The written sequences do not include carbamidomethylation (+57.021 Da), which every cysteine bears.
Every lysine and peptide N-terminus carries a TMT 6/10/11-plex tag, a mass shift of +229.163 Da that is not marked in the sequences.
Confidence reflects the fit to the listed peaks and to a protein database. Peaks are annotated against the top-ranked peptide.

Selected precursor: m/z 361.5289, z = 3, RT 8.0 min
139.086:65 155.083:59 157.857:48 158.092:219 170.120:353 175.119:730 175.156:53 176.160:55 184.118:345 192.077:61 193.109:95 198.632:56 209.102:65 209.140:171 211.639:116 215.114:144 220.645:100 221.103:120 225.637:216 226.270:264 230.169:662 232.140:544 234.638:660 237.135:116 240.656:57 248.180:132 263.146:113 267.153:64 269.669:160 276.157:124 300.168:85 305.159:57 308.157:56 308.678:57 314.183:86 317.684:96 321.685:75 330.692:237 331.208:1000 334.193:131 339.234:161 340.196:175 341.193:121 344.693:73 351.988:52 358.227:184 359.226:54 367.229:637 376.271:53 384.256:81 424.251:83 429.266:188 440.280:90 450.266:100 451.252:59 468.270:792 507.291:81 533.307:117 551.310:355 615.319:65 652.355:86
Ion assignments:
- y3, 331.208
- b2, 468.270
- y1, 175.119
- whole tag, 230.169
- b2^2+, 234.638
- b1, 367.229
- y2, 232.140
- b3-CH4SO, 551.310
- b1^2+, 184.118
- y1-NH3, 158.092
- b2-H2O^2+, 225.637
- p-CH4SO^3+, 340.196
- int. HV-CO, 209.140
- a1, 339.234
- y2-NH3, 215.114
- int. HV, 237.135
- b2-H2O, 450.266
- a2, 440.280
- y3-NH3, 314.183
- y6-CH4SO, 652.355
- b3, 615.319
- b3^2+, 308.157
Peptide candidates:
#1 HTM[Oxidation]HVGR (high, 99%)
Molecular formula: C42[13C]4H76N15[15N]O12S; Theoretical neutral mass: 1081.5654 Da; Error: -0.5 ppm; Intensity explained: 65%; Bond coverage: 6 of 6; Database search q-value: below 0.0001

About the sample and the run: Origin (species): Homo sapiens. The sample: strain: SaOS-2; material: osteosarcoma cells; tmt mix: MST4 overexpression and empty vector control, three replicates each. Digestion of the proteins employed trypsin. Fragmentation was carried out by HCD, with Orbitrap Fusion as the instrument.